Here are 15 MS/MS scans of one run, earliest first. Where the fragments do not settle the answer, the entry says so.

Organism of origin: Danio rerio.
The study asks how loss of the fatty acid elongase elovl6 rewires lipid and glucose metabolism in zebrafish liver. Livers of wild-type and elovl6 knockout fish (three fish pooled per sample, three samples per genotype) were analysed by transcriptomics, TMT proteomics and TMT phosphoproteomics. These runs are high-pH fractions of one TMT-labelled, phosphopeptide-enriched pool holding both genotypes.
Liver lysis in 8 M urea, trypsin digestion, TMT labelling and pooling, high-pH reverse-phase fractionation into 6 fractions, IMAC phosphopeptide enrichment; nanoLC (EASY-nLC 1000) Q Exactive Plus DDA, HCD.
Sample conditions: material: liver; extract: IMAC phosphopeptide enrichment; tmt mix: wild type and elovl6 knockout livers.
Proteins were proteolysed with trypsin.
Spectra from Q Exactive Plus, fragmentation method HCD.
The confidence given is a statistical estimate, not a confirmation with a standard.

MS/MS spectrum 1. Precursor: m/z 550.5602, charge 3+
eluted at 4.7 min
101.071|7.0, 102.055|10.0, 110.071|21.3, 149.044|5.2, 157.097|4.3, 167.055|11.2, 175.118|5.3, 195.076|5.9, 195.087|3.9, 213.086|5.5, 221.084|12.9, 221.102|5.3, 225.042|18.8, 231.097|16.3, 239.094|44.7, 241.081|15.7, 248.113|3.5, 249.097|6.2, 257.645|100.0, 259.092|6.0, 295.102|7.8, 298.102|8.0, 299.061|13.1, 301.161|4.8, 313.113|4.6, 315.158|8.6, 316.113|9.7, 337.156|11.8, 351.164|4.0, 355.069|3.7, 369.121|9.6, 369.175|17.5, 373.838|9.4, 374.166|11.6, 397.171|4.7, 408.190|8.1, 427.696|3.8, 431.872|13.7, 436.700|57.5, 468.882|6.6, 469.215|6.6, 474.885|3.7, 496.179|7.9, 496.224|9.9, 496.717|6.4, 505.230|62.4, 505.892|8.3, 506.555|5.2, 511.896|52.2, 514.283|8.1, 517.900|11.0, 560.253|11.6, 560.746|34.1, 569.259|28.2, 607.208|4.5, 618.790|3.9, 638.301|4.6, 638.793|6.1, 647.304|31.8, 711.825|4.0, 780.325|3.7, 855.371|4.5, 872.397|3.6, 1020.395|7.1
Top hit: unidentified
Neutral mass: 1648.659 Da

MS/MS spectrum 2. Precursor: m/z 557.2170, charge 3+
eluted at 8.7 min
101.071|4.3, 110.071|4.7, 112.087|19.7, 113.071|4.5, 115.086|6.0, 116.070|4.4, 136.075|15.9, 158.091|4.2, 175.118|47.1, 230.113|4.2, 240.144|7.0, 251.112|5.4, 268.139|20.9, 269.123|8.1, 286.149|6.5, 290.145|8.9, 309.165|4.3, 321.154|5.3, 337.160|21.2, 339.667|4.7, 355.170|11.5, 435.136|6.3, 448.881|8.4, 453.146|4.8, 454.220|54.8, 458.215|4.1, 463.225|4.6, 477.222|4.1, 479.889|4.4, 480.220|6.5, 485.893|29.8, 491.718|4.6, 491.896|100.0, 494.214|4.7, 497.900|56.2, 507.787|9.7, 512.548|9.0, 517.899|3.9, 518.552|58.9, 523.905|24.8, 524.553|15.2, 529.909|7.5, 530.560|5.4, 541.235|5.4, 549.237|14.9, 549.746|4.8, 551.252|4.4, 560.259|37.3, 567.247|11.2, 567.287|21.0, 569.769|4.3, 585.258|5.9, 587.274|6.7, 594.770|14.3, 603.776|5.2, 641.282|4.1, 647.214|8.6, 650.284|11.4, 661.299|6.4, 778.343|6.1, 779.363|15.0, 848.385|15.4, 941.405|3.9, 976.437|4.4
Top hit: no peptide assigned
Neutral mass: 1668.629 Da

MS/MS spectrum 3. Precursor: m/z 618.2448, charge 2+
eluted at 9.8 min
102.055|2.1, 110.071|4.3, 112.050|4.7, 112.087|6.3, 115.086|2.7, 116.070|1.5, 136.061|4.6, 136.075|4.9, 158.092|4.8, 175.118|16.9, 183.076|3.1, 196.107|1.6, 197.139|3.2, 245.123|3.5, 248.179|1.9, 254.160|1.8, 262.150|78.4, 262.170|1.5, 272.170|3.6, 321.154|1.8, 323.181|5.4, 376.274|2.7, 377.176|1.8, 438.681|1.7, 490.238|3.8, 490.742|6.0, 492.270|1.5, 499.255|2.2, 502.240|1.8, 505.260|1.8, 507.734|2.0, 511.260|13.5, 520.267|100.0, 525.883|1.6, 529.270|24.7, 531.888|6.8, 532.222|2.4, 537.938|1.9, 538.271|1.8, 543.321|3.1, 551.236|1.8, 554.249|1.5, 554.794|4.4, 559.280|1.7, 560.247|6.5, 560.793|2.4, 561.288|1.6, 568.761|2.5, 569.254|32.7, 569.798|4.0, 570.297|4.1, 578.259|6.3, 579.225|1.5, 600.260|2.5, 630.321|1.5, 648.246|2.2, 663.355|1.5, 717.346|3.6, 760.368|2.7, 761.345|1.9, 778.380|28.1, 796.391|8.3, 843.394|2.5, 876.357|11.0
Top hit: not identified
Neutral mass: 1234.475 Da

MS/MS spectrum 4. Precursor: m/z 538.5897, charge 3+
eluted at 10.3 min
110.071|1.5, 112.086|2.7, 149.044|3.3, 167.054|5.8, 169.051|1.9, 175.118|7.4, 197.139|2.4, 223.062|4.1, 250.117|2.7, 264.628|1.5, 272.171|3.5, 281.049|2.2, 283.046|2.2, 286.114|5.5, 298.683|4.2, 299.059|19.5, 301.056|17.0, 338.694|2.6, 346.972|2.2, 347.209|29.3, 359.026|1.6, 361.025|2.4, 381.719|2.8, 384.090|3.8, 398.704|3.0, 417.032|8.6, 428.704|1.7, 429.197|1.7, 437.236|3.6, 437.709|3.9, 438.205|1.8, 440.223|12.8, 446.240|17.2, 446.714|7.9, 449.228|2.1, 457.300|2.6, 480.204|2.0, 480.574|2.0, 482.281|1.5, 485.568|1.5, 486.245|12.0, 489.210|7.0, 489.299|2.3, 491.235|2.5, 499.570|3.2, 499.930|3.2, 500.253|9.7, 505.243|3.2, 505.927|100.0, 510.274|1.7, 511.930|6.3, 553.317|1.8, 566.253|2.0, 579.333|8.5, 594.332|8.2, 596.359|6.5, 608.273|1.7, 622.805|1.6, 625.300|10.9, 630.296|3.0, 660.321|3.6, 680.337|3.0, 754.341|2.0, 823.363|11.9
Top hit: unidentified
Neutral mass: 1612.747 Da

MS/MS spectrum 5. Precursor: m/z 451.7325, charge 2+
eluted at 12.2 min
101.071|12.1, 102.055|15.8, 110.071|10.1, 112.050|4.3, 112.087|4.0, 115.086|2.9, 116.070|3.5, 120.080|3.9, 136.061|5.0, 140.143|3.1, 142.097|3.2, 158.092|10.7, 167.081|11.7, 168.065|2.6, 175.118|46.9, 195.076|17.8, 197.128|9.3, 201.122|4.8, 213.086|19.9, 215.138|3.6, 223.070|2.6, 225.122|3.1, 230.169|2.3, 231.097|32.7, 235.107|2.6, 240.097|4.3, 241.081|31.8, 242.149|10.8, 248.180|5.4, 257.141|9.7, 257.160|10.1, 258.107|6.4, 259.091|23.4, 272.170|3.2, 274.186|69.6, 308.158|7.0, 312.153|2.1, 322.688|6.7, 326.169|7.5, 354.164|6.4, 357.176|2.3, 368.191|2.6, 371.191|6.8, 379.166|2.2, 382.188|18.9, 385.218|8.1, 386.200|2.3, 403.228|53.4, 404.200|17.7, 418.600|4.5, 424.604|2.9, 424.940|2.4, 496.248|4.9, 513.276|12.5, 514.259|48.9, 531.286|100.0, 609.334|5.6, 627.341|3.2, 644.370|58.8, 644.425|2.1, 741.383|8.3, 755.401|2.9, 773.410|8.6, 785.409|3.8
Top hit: (ac)-SELQDLR, probability 50% or (ac)-SELDQLR, probability 10%
The peaks leave doubt about the order of one residue pair.
Neutral mass: 901.450 Da
Interpreted peaks, assuming the first: 101.071 Imm-Q, 102.055 a1, 112.087 Imm-R-NH3, 158.092 y1-NH3, 175.118 y1, 231.097 a2, 241.081 b2-H2O, 242.149 internal LQ, 257.141 y4-H2O^2+, 259.091 b2, 322.688 y5^2+, 354.164 b3-H2O, 357.176 internal LQD, 371.191 internal ELQ, 385.218 y3-H2O, 386.200 y3-NH3, 403.228 y3, 513.276 y4-H2O, 514.259 y4-NH3, 531.286 y4, 627.341 y5-NH3, 644.370 y5, 755.401 y6-H2O, 773.410 y6

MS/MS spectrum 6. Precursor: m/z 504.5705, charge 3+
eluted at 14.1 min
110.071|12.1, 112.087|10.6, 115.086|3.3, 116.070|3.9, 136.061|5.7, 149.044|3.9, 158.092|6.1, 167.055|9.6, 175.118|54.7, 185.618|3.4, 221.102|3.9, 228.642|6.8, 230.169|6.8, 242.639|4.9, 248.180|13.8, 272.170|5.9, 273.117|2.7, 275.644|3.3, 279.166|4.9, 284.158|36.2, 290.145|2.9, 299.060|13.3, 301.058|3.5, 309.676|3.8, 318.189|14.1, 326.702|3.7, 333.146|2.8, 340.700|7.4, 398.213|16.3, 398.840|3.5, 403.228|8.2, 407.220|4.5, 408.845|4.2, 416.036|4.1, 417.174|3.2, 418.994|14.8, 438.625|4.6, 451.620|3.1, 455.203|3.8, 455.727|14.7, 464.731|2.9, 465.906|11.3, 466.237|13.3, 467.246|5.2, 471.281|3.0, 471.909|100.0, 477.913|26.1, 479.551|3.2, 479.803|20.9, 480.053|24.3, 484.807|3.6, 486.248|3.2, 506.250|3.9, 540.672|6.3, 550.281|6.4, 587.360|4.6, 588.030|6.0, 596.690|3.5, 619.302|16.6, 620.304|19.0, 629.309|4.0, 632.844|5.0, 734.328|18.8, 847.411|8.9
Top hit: (tmt)-M(ox)GVNMDISEDR, probability 20% or (tmt)-MGVNM(ox)DISEDR, probability 10%
The fragments leave the site open.
Neutral mass: 1510.690 Da
Interpreted peaks, assuming the first: 112.087 Imm-R-NH3, 158.092 y1-NH3, 175.118 y1, 230.169 whole tag, 273.117 y2-NH3, 290.145 y2, 619.302 y5, 734.328 y6

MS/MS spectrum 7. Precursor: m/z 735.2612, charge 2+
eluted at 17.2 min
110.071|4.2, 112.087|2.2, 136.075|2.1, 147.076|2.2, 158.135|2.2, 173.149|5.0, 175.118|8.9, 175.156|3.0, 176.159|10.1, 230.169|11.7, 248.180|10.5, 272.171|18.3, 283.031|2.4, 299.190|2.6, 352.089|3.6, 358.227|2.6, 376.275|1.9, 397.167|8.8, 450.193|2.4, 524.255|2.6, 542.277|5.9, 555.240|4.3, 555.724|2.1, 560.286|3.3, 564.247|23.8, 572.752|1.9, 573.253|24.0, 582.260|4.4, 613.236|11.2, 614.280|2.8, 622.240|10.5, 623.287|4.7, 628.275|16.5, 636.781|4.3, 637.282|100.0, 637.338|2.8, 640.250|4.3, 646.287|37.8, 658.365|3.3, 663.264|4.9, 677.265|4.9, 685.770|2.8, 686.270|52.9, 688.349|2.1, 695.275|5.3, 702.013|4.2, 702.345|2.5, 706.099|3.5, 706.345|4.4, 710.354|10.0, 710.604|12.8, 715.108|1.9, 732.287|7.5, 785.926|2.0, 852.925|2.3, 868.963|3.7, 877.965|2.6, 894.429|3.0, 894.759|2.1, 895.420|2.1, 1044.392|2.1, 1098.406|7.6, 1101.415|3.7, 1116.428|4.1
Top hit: (tmt)-S(ph)DQS(ph)M(ox)DEPR, probability 30%
Neutral mass: 1468.508 Da
Interpreted peaks: 112.087 Imm-R-NH3, 175.118 y1, 230.169 whole tag, 272.171 y2, 397.167 b1, 542.277 b3-H3PO4, 622.240 b3-H2O, 640.250 b3, 686.270 p-H3PO4^2+, 732.287 y6-H3PO4

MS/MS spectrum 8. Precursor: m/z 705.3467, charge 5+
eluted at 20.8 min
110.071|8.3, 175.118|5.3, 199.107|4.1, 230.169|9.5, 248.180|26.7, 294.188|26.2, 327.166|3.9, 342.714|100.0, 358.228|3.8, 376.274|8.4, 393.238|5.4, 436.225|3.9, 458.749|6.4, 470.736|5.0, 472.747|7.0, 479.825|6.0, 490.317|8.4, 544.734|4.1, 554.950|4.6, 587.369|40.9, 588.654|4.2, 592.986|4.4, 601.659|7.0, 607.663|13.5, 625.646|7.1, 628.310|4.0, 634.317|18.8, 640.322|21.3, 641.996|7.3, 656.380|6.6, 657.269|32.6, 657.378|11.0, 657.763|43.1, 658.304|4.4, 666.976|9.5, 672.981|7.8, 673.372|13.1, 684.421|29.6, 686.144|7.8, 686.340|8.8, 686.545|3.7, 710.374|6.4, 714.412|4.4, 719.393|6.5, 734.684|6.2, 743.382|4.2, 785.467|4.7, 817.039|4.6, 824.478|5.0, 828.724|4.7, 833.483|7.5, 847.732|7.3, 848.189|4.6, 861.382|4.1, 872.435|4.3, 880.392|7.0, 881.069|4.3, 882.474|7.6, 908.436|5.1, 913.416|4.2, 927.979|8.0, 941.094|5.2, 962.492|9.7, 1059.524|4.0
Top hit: no peptide assigned
Neutral mass: 3521.697 Da

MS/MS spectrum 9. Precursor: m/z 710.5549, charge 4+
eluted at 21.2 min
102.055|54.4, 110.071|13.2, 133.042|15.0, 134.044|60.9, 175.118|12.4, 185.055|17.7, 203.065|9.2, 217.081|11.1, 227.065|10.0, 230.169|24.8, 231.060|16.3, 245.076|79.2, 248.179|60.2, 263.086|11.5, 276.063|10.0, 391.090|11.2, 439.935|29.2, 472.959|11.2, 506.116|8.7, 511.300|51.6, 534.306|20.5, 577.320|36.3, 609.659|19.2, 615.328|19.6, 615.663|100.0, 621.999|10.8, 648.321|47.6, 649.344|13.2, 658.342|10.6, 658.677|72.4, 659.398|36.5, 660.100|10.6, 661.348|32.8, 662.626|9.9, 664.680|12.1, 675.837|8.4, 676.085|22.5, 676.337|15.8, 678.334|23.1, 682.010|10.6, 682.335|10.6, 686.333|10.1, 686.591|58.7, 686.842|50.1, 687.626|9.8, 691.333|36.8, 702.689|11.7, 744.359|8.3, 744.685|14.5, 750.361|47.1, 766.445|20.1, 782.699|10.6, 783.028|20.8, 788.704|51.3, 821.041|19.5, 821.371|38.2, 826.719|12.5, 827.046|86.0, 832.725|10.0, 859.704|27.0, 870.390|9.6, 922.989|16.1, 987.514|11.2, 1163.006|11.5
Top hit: (tmt)-EK(tmt)EK(tmt)DVDS(ph)EDEC(cam)DDDED, probability 90%
Share of listed intensity explained: 36%; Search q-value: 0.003; Protein's organism: Danio rerio; Neutral mass: 2838.190 Da
Interpreted peaks: 102.055 Imm-E, 133.042 Imm-C(cam), 134.044 y1, 230.169 whole tag, 245.076 y2-H2O, 263.086 y2, 391.090 internal C(cam)DD, 439.935 b5^3+, 472.959 b6^3+, 506.116 internal C(cam)DDD, 511.300 b7^3+, 648.321 b10^3+, 659.398 b5^2+, 691.333 b11^3+, 744.685 b12^3+, 766.445 b7^2+, 783.028 b13^3+, 859.704 b15^3+, 922.989 b10-H3PO4^2+, 987.514 b11-H3PO4^2+

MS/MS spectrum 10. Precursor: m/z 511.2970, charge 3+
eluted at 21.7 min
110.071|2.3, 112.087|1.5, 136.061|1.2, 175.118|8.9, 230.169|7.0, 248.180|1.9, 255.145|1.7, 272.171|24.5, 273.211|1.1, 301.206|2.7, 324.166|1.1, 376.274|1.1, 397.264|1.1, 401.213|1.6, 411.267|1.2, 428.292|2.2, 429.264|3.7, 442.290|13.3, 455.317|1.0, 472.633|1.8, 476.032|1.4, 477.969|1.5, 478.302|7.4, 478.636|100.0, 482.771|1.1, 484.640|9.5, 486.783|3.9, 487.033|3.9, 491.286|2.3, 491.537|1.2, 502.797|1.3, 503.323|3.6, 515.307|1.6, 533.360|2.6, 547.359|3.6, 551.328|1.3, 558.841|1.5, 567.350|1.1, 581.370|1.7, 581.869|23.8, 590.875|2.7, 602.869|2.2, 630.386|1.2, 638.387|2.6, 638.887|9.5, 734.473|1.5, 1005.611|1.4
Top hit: (tmt)-AQPK(tmt)PLS(ph)PR, probability 90%
Share of listed intensity explained: 72%; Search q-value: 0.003; Protein's organism: Danio rerio; Neutral mass: 1530.869 Da
Interpreted peaks: 112.087 Imm-R-NH3, 175.118 y1, 230.169 whole tag, 255.145 y2-NH3, 272.171 y2, 273.211 a1, 301.206 b1, 429.264 b2, 442.290 b4^2+, 455.317 internal PK(tmt), 478.636 p-H3PO4^3+, 503.323 y7-H3PO4^2+, 547.359 b6^2+, 551.328 y5-H3PO4, 567.350 y8-H3PO4^2+, 581.869 b7-H3PO4^2+

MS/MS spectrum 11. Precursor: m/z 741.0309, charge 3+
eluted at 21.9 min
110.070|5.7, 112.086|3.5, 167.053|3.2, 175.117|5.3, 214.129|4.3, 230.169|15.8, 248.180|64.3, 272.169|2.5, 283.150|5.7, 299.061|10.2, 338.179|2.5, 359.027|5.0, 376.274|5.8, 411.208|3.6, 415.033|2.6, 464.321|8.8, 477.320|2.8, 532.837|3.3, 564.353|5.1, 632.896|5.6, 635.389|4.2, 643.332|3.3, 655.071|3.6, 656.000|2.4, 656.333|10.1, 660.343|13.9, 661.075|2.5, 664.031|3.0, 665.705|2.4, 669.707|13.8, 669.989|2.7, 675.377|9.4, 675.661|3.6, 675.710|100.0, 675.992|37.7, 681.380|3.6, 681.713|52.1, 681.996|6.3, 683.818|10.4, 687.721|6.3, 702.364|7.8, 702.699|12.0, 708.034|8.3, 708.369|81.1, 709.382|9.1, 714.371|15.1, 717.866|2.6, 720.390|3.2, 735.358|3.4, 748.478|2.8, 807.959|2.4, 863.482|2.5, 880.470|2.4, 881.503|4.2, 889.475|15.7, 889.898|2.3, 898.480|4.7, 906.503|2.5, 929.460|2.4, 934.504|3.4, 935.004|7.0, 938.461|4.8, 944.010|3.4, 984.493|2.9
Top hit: (tmt)-RGSQHS(ph)GS(ph)SLSLASTK(tmt), probability 10% or (tmt)-RGSQHSGS(ph)S(ph)LSLASTK(tmt), probability 10% or (tmt)-RGSQHS(ph)GSS(ph)LSLASTK(tmt), probability 10% or (tmt)-RGSQHSGSS(ph)LS(ph)LASTK(tmt), probability 5%
The fragments leave the site open.
Neutral mass: 2220.071 Da
Interpreted peaks, assuming the first: 110.070 Imm-H, 112.086 Imm-R-NH3, 230.169 whole tag, 376.274 y1, 477.320 y2, 564.353 y3, 635.389 y4, 708.369 p-H3PO4^3+, 735.358 p-NH3^3+, 748.478 y5, 889.898 y14^2+

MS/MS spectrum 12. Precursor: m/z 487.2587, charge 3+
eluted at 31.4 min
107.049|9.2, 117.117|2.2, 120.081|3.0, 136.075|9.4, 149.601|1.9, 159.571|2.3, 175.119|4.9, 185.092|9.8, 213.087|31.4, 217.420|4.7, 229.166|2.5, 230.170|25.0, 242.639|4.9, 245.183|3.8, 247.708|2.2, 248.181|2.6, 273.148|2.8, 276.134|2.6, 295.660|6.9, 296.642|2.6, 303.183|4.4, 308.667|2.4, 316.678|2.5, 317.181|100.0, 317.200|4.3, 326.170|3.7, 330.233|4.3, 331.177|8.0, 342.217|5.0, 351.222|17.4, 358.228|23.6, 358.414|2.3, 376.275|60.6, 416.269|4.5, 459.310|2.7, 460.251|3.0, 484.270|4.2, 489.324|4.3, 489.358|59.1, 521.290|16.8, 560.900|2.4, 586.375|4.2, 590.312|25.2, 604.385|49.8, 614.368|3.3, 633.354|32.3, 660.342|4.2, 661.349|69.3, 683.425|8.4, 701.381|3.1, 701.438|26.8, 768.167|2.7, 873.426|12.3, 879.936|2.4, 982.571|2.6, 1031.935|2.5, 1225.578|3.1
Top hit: (tmt)-QYS(ph)APDLK(tmt), probability 99%
Share of listed intensity explained: 64%; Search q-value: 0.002; Protein's organism: Danio rerio; Neutral mass: 1458.754 Da
Interpreted peaks: 136.075 Imm-Y, 185.092 internal PD-CO, 213.087 internal PD, 230.170 whole tag, 245.183 y2^2+, 326.170 internal PDL, 330.233 a1, 342.217 y4-H2O^2+, 351.222 y4^2+, 358.228 b1, 376.275 y1, 489.358 y2, 521.290 b2, 586.375 y3-H2O, 590.312 b3-H3PO4, 604.385 y3, 661.349 b4-H3PO4, 683.425 y4-H2O, 701.438 y4, 873.426 b6-H3PO4

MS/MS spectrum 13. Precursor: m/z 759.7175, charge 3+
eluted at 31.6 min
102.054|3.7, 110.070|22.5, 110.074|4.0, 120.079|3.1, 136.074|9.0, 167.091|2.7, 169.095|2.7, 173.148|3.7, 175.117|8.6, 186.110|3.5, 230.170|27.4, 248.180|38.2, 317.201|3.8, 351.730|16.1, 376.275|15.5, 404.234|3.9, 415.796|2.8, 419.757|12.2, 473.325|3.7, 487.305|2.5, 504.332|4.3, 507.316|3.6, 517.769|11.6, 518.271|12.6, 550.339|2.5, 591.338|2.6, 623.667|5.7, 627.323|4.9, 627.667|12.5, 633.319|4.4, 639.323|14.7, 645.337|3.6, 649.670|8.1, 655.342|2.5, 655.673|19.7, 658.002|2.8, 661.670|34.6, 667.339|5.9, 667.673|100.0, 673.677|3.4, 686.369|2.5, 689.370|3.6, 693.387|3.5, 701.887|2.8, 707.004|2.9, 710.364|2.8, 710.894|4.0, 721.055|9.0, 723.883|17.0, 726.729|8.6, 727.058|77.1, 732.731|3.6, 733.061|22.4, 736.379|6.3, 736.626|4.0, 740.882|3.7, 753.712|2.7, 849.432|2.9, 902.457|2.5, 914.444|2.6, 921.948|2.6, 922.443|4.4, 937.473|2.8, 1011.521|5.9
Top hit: (tmt)-SSPFEENK(tmt)S(ph)PEMK(tmt), probability 70%
Neutral mass: 2276.131 Da
Interpreted peaks: 102.054 Imm-E, 120.079 Imm-F, 230.170 whole tag, 317.201 b1, 376.275 y1, 404.234 b2, 507.316 y2, 689.370 b8^2+, 701.887 y8-H3PO4^2+, 723.883 b9-H3PO4^2+, 727.058 p-H3PO4^3+, 753.712 p-H2O^3+, 902.457 b12-H3PO4^2+, 937.473 y11^2+

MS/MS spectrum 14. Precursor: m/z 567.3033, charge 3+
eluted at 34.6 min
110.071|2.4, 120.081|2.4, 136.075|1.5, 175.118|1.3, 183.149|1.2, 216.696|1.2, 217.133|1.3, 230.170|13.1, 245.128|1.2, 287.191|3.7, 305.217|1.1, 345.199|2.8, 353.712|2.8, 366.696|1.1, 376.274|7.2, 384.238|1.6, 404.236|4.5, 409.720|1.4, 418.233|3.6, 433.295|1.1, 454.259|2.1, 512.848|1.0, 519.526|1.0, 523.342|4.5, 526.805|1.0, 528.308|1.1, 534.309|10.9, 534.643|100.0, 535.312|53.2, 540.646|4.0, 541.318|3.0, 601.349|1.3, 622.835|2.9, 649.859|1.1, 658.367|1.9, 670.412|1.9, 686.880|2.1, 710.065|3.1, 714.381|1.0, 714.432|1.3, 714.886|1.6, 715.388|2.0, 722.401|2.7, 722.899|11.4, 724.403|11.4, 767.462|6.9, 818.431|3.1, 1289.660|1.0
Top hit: (tmt)-GPPS(ph)REPFFK(tmt), probability 98%
Share of listed intensity explained: 51%; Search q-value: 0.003; Protein's organism: Danio rerio; Neutral mass: 1698.888 Da
Interpreted peaks: 120.081 Imm-F, 217.133 internal PF-CO, 230.170 whole tag, 245.128 internal PF, 287.191 b1, 353.712 b5-H3PO4^2+, 376.274 y1, 418.233 b6-H3PO4^2+, 523.342 y2, 526.805 y6^2+, 534.643 p-H3PO4^3+, 658.367 y9-H3PO4^2+, 670.412 y3, 767.462 y4

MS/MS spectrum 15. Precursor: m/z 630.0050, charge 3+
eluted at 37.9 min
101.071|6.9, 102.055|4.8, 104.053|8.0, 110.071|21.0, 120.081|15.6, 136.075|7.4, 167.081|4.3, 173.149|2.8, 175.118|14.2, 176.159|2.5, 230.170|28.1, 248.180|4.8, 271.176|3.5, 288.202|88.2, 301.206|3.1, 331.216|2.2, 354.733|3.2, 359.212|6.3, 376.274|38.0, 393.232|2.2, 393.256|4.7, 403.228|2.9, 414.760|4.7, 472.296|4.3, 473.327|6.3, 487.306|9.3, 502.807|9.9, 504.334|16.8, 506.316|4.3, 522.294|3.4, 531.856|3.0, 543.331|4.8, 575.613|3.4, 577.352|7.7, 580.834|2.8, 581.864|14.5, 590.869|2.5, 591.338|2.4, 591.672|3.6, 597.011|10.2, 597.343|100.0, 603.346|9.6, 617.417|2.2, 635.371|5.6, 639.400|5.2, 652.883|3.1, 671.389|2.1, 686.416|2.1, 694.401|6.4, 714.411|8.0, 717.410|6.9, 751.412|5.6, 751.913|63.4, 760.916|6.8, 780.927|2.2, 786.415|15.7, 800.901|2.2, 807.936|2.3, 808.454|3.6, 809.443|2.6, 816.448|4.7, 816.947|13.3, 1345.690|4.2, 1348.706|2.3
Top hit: unidentified
Neutral mass: 1886.993 Da